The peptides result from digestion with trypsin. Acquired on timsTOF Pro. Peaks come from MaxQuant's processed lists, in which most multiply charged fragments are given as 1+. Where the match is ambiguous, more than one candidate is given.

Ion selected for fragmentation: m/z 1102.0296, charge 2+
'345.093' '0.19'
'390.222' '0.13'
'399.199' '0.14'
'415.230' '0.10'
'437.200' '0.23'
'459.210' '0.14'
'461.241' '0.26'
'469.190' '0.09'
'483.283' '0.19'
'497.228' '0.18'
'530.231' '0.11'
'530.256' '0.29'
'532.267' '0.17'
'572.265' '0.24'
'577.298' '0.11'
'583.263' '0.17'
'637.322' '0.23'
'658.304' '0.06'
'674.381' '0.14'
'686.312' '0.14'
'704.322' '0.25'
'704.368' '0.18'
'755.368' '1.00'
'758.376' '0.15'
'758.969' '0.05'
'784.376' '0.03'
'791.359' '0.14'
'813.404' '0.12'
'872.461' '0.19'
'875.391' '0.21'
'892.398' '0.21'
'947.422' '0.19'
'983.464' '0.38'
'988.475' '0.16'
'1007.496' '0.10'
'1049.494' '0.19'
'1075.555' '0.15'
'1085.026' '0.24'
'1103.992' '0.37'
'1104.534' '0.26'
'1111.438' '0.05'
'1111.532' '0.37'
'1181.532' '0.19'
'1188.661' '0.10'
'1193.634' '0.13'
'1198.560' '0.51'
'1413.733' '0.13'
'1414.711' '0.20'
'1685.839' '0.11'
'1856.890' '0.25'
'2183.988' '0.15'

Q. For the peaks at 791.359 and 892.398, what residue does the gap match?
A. The two peaks differ by 101.039; this matches threonine (T), residue mass 101.048.

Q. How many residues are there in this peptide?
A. The peptide is 19 residues long.

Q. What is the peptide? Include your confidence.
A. EAFLENSTLSDQLPQPEER
How sure: high, 98%

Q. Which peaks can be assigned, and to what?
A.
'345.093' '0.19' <?>
'390.222' '0.13' <?>
'399.199' '0.14' <?>
'415.230' '0.10' <?>
'437.200' '0.23' <?>
'459.210' '0.14' <?>
'461.241' '0.26' <b4>
'469.190' '0.09' <?>
'483.283' '0.19' <?>
'497.228' '0.18' <?>
'530.231' '0.11' <?>
'530.256' '0.29' <y4>
'532.267' '0.17' <?>
'572.265' '0.24' <b5-H2O>
'577.298' '0.11' <?>
'583.263' '0.17' <?>
'637.322' '0.23' <?>
'658.304' '0.06' <y5>
'674.381' '0.14' <?>
'686.312' '0.14' <b6-H2O>
'704.322' '0.25' <b6>
'704.368' '0.18' <?>
'755.368' '1.00' <y6>
'758.376' '0.15' <?>
'758.969' '0.05' <?>
'784.376' '0.03' <?>
'791.359' '0.14' <b7>
'813.404' '0.12' <?>
'872.461' '0.19' <?>
'875.391' '0.21' <b8-NH3>
'892.398' '0.21' <b8>
'947.422' '0.19' <?>
'983.464' '0.38' <?>
'988.475' '0.16' <b9-NH3>
'1007.496' '0.10' <?>
'1049.494' '0.19' <?>
'1075.555' '0.15' <?>
'1085.026' '0.24' <?>
'1103.992' '0.37' <?>
'1104.534' '0.26' <?>
'1111.438' '0.05' <?>
'1111.532' '0.37' <y9>
'1181.532' '0.19' <y10-NH3>
'1188.661' '0.10' <?>
'1193.634' '0.13' <?>
'1198.560' '0.51' <y10>
'1413.733' '0.13' <?>
'1414.711' '0.20' <?>
'1685.839' '0.11' <?>
'1856.890' '0.25' <?>
'2183.988' '0.15' <?>

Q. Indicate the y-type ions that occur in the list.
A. y4, y5, y6, y9 and y10.

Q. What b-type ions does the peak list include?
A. b4, b6, b7 and b8.

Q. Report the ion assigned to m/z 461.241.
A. m/z 461.241 is identified as b4, representing the first 4 residues (EAFL), charge 1+.